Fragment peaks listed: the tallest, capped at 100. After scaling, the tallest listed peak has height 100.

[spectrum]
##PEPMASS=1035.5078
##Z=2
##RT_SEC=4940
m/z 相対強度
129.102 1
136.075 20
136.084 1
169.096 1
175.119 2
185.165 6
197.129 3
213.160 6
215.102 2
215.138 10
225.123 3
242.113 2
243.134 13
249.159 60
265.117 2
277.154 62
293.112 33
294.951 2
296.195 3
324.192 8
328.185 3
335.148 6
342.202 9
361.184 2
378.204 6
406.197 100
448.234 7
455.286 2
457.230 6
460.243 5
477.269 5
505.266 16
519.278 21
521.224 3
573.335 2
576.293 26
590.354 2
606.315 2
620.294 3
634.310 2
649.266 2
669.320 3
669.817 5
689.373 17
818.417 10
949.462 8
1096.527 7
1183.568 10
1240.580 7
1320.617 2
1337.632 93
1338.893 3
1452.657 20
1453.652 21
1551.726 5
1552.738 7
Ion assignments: y1 +R = 175.12; y2 +C(cam) = 335.15; y3 +L = 448.23; y5 +GA = 576.29; y6 +I = 689.37; y7 +E = 818.42; y8 +M = 949.46; y9 +F = 1096.53; y10 +S = 1183.57; y11 +G = 1240.58; y12 +P = 1337.63; y12++ = 669.32; y13 +D = 1452.66; b2 +IY = 277.15; b3 +E = 406.20; b4 +L = 519.28; b14 = 1551.73; y12-NH3 = 1320.62; a2 = 249.16; a3 = 378.20; int. LV-CO = 185.17; int. LV = 213.16; int. VD = 215.10; int. EL-CO = 215.14; int. EL-H2O = 225.12; int. PGS = 242.11; int. EL = 243.13; int. YE-CO = 265.12; int. YE = 293.11; int. ELV-H2O = 324.19; int. LVD = 328.19; int. ELV = 342.20; int. ELVD = 457.23; int. YELV = 505.27; int. PGSFME = 649.27; imm(Y) = 136.08; y13 isotope = 1453.65; b14 isotope = 1552.74
Possible identities:
1. IYELVDPGSFMEIGALC(cam)R | 0.99
Error: +2.3 ppm; Intensity explained: 93%; Protein's organism: Mycobacterium tuberculosis; Order not fixed by the main ion series: I1-Y2

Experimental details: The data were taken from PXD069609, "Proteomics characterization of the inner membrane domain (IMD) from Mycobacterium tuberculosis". The sample comes from Mycobacterium tuberculosis TBR27. Sample conditions: material: inner membrane domain fraction; medium: Middlebrook 7H9 with OADC. Digestion was done with trypsin. The instrument in this experiment was Q Exactive.